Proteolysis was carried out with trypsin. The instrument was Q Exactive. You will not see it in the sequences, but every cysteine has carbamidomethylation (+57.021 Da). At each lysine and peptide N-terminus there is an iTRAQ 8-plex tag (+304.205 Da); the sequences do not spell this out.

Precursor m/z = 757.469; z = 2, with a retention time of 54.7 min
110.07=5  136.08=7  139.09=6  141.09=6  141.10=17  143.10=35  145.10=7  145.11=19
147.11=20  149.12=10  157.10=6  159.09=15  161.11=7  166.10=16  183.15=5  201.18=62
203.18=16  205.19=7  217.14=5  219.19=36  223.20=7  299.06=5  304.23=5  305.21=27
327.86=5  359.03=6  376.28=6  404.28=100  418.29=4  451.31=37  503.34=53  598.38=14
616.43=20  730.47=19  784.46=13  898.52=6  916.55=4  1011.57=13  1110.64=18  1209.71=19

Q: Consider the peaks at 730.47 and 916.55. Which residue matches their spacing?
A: That is a gap of 186.08, so it matches tryptophan (W) (residue mass 186.08).

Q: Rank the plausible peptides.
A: VVINWFK
Match confidence: firm

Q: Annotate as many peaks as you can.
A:
451.31 → y1 +K
598.38 → y2 +F
784.46 → y3 +W
1011.57 → y5 +IN
1110.64 → y6 +V
404.28 → b1 +V
503.34 → b2 +V
616.43 → b3 +I
730.47 → b4 +N
916.55 → b5 +W
376.28 → a1
159.09 → immonium W
305.21 → tag ion